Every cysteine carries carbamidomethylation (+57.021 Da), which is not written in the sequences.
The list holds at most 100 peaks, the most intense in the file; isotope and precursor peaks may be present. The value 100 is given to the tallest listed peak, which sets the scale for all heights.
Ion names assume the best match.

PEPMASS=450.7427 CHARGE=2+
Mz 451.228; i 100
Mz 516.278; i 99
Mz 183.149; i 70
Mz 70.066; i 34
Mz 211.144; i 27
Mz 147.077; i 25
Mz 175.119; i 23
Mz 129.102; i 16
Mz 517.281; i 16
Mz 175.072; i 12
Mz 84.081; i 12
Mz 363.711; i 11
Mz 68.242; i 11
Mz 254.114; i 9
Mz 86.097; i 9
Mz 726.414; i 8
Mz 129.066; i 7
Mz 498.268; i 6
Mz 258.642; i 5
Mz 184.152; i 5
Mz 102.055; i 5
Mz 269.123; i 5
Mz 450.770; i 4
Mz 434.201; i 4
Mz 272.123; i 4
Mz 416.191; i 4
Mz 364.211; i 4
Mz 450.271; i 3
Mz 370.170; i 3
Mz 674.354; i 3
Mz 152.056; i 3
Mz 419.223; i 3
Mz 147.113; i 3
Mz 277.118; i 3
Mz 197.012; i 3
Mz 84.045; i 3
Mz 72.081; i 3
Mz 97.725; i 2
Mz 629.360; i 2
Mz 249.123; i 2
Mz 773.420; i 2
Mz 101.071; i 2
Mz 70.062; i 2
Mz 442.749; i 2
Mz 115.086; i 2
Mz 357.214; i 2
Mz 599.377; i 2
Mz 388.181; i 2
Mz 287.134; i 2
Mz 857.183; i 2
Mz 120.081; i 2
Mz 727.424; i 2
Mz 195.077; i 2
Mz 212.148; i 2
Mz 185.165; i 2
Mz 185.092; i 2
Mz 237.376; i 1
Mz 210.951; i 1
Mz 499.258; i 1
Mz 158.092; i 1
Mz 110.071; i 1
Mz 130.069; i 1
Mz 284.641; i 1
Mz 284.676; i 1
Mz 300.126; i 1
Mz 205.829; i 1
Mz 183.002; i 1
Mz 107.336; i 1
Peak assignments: Imm-P at 70.066, Imm-K-NH3 at 84.081, Imm-L/I at 86.097, y1-H2O at 129.102, a2 at 147.077, y1 at 147.113, b2 at 175.072, internal PI-CO at 183.149, internal PI-CO isotope at 184.152, internal SP at 185.092, internal PI at 211.144, internal PI isotope at 212.148, b3-H2O at 254.114, y5²⁺ at 258.642, internal PGN at 269.123, b3 at 272.123, y7²⁺ at 363.711, y7²⁺ isotope at 364.211, internal PGNT at 370.170, y4 at 419.223, y5-H2O at 498.268, y5-NH3 at 499.258, y5 at 516.278, y5 isotope at 517.281, y6 at 629.360, y7 at 726.414, y7 isotope at 727.424
Interpretation: SSPIPGNTK - very strong, 99%
PTMs: none; Theoretical neutral mass: 899.4712 Da; Intensity explained: 64%; Bond coverage: 5 of 8; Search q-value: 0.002; From protein: Ribonuclease J 1 (rnj1, Q99V09); Location: 331-339; Taxon: Staphylococcus aureus; Measured neutral mass: 899.471 Da; Termini: one end was not made by the enzyme; Order not fixed by the main ion series: G6-T8

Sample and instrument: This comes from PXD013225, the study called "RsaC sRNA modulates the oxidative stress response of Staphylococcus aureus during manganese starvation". The sample originates from Staphylococcus aureus. The sample was digested using trypsin.